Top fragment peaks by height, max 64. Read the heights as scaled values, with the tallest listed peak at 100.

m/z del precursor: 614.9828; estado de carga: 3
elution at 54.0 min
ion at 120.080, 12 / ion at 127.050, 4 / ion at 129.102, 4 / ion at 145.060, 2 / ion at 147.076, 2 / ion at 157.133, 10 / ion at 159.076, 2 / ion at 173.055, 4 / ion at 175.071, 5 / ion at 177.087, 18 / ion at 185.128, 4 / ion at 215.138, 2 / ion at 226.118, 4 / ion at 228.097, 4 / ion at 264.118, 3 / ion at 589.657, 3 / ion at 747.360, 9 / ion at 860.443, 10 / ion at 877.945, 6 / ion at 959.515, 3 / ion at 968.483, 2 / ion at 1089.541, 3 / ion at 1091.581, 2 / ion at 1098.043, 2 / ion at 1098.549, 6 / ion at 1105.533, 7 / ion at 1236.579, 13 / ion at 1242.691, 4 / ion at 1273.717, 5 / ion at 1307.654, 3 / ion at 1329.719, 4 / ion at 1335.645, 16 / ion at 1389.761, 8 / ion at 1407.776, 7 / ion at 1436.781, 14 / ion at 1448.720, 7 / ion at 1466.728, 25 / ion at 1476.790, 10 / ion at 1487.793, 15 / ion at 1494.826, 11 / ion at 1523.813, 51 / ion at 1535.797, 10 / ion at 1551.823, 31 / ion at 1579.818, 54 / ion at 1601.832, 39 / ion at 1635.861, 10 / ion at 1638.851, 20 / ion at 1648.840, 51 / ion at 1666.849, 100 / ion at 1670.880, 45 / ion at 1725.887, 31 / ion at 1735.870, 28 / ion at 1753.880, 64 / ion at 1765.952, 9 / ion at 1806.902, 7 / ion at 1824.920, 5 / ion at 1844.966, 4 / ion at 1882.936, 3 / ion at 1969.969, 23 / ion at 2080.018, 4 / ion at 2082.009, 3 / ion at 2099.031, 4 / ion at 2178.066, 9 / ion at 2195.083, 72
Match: GDFSYLRQERLTISSA (99%)
Mods: none | Chemical formula: C80H127N23O27 | Monoisotopic mass: 1841.9272 Da | Error: -0.3 ppm | Intensity explained: 61% | Cleavages seen: 8 of 15 | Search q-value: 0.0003 | Order not fixed by the main ion series: G1-D2, L6-T12
Fragment matches: 120.080 [F immonium]; 145.060 [a2]; 147.076 [SS-CO internal]; 159.076 [y2-H2O]; 173.055 [b2]; 175.071 [SS internal]; 177.087 [y2]; 215.138 [LT internal]; 264.118 [y3]; 1273.717 [y11]; 1436.781 [y12]; 1448.720 [b12-H2O]; 1466.728 [b12]; 1523.813 [y13]; 1551.823 [a13]; 1579.818 [b13]; 1638.851 [a14]; 1648.840 [b14-H2O]; 1666.849 [b14]; 1670.880 [y14]; 1725.887 [a15]; 1735.870 [b15-H2O]; 1753.880 [b15]

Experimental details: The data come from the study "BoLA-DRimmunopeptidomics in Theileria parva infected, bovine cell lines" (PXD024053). Taxonomy: Bos taurus. The experiment did not involve protease digestion of the sample.